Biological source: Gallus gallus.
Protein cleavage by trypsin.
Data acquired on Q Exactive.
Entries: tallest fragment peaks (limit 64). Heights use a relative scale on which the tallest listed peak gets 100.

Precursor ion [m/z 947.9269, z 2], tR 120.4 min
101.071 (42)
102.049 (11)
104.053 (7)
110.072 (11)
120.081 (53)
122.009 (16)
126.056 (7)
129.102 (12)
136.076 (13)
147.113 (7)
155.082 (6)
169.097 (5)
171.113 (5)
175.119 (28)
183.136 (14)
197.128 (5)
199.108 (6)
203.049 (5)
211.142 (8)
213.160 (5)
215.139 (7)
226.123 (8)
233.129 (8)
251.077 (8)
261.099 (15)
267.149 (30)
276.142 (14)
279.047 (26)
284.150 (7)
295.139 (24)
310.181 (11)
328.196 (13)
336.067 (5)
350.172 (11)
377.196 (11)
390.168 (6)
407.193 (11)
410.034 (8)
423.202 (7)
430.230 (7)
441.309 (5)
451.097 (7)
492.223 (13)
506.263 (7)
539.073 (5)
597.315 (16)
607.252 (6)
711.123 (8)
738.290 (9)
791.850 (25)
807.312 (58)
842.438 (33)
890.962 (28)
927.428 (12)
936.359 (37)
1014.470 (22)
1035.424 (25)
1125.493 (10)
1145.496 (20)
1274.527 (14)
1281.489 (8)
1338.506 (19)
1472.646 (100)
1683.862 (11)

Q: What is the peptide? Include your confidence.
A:
* FFQPTEMSSQDFFQR: high

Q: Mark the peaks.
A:
101.07,Q immonium
104.05,M immonium
120.08,F immonium
175.12,y1
267.15,a2
295.14,b2
423.20,b3
597.32,y4
791.85,y13-H2O²⁺
927.43,y7
1014.47,y8
1145.50,y9
1274.53,y10
1281.49,b11-NH3
1472.65,y12

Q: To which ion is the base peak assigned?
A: m/z 1472.646 is assigned as y12, that is, the last 12 residues (PTEMSSQDFFQR), charge 1+.